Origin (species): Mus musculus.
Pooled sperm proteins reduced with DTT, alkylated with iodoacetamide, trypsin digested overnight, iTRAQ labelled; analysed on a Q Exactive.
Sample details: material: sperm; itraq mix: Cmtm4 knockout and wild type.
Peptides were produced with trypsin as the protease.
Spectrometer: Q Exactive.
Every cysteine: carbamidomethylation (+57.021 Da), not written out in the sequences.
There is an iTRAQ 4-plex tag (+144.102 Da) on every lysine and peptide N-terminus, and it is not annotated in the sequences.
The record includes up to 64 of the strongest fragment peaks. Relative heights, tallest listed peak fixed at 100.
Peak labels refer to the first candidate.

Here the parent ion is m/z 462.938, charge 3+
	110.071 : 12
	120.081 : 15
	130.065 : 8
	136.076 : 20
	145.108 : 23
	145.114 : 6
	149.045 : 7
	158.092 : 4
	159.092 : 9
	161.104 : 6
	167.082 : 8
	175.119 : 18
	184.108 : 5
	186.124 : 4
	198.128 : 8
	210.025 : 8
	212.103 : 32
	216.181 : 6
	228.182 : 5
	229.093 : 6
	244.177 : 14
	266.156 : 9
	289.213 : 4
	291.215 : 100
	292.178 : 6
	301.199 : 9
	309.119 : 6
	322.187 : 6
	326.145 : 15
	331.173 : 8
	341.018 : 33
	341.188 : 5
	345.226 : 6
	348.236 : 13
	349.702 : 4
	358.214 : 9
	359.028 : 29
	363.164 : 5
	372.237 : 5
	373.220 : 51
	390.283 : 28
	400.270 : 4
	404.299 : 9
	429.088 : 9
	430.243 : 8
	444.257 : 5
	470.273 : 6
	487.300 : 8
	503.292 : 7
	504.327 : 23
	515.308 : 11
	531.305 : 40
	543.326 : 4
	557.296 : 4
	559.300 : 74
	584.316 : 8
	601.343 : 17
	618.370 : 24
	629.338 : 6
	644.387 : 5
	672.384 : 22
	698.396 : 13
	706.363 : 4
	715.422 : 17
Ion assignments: intact tag = 145.108, imm W = 159.092, int PN-CO = 184.108, int PN = 212.103, a1 = 216.181, int NN = 229.093, b1 = 244.177, y1 = 291.215, int PNN = 326.145, a2 = 345.226, y5-NH3++ = 349.702, y5++ = 358.214, b2 = 373.220, y2 = 390.283, y3-NH3 = 487.300, y3 = 504.327, a3 = 531.305, b3 = 559.300, y4-NH3 = 601.343, y4 = 618.370, a4 = 644.387, b4 = 672.384, y5-NH3 = 698.396, y5 = 715.422
Putative peptide: VEWIPNNVK (firm)
Modifications: only the fixed ones
Chemical formula: C59[13C]6H103N15[15N]2O16
Monoisotopic mass: 1385.7911 Da
Stretches of unproven order: none